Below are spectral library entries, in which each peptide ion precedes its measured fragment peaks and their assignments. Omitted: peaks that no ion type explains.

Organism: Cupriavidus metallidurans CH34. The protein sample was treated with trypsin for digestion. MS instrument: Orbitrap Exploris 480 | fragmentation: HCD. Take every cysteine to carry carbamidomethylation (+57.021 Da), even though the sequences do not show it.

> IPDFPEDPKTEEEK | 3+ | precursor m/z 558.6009
```
> 183.149 ... 11.5 [a2]
> 185.092 ... 22.8 [int(PD-28)]
> 199.107 ... 10.5 [int(PE-28)]
> 211.144 ... 7.8 [b2]
> 213.087 ... 96.6 [int(PD)]
> 226.155 ... 25.6 [int(PK)]
> 227.102 ... 11.8 [int(PE)]
> 258.144 ... 21.2 [y2-18]
> 276.155 ... 23.5 [y2]
> 326.171 ... 8.1 [b3]
> 342.129 ... 57.9 [int(PED)]
> 360.155 ... 42.5 [int(PDF)]
> 387.188 ... 8.3 [y3-18]
> 421.716 ... 15.1 [y7-18^2+]
> 430.721 ... 100.0 [y7^2+]
> 445.244 ... 8.5 [a4]
> 473.237 ... 8.0 [b4]
> 489.195 ... 22.7 [int(DFPE)]
> 585.287 ... 11.7 [int(PKTEE)]
> 601.282 ... 51.4 [y10^2+]
> 635.288 ... 53.5 [y5]
> 674.816 ... 16.4 [y11^2+]
> 701.276 ... 33.1 [int(PDFPED)]
> 714.328 ... 12.4 [int(PKTEEE)]
> 732.336 ... 11.3 [y12^2+]
> 763.382 ... 28.6 [y6]
> 814.365 ... 11.2 [b7]
> 842.428 ... 8.6 [y7-18]
> 860.436 ... 59.0 [y7]
> 975.461 ... 12.0 [y8]
> 1104.500 ... 9.5 [y9]
> 1201.558 ... 30.6 [y10]
```
Posterior probability: 0.99

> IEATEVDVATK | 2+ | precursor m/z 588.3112
```
> 129.102 ... 100.0 [y1-18]
> 130.087 ... 20.9 [y1-17]
> 147.113 ... 44.8 [y1]
> 215.139 ... 64.2 [a2]
> 243.134 ... 61.1 [b2]
> 418.269 ... 20.7 [y4]
> 632.366 ... 21.7 [y6]
> 761.413 ... 18.3 [y7]
> 933.501 ... 33.2 [y9]
```
Posterior probability: 0.99

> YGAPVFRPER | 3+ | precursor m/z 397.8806
```
> 129.066 ... 2.8 [int(GA)]
> 136.076 ... 100.0 [imm. Y]
> 169.133 ... 10.4 [int(PV-28)]
> 175.119 ... 16.1 [y1]
> 193.097 ... 6.4 [a2]
> 197.127 ... 6.1 [int(PV)]
> 221.092 ... 14.6 [b2]
> 226.119 ... 2.3 [int(GAP)]
> 300.839 ... 3.1 [y7^3+]
> 352.694 ... 2.3 [y5^2+]
> 401.214 ... 5.6 [y3]
> 402.227 ... 5.6 [y6^2+]
> 442.243 ... 11.9 [y7-17^2+]
> 450.756 ... 31.1 [y7^2+]
> 486.273 ... 12.4 [y8^2+]
> 514.785 ... 63.3 [y9^2+]
> 540.292 ... 2.4 [y4-17]
> 687.356 ... 11.5 [y5-17]
> 786.424 ... 6.6 [y6-17]
> 883.476 ... 3.1 [y7-17]
```
Posterior probability: 0.99

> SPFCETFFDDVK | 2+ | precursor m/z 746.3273
```
> 157.097 ... 100.0 [a2]
> 185.092 ... 86.2 [b2]
> 246.181 ... 81.7 [y2]
> 314.149 ... 21.9 [b3-18]
> 332.161 ... 30.4 [b3]
> 361.208 ... 24.5 [y3]
> 476.233 ... 38.8 [y4]
> 623.307 ... 37.3 [y5]
> 770.375 ... 29.9 [y6]
> 871.419 ... 50.0 [y7]
> 1000.460 ... 40.3 [y8]
> 1160.489 ... 61.4 [y9]
> 1307.558 ... 49.2 [y10]
```
Posterior probability: 0.99